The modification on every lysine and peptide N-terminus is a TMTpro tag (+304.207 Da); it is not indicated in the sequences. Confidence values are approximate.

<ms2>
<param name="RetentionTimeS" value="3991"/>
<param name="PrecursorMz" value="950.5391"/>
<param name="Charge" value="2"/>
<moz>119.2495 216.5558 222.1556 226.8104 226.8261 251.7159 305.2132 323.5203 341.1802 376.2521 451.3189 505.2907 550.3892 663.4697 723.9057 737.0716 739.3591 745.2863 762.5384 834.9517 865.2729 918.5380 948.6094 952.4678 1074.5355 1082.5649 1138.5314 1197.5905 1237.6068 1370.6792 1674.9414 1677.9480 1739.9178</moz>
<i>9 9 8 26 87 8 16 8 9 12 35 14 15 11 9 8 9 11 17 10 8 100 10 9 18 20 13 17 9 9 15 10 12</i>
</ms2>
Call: AESM[Oxidation]GGVADVLVK
Est. probability: 0.99
Mods: oxidation on M4; Monoisotopic mass: 1899.0632 Da; Explained intensity: 50%; Backbone bonds with an ion: 8 of 12; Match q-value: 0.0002; Source protein: Glycine zipper 2TM domain-containing protein (Bd1047, Q6MP21); Position in protein: 294-306; Organism: Bdellovibrio bacteriovorus; Neutral mass: 1899.064 Da
Ion assignments:
m/z 451.3189: y1
m/z 550.3892: y2
m/z 663.4697: y3
m/z 762.5384: y4
m/z 948.6094: y6
m/z 376.2521: b1
m/z 505.2907: b2
m/z 739.3591: b4
m/z 952.4678: b7
m/z 1138.5314: b9
m/z 1237.6068: b10
m/z 1074.5355: b9-64
m/z 918.5380: p-64^2
m/z 305.2132: cleaved tag

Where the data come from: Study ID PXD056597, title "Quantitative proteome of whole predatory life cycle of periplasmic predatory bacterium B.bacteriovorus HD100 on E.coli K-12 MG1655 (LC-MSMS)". The sample material stems from Bdellovibrio bacteriovorus HD100. Experimental condition: strain: HD100 and K-12 MG1655; material: cell pellet; genotype: wild type; medium: Ca/HEPES buffer. The digest was prepared with trypsin. The instrument in this experiment was Orbitrap Fusion Lumos.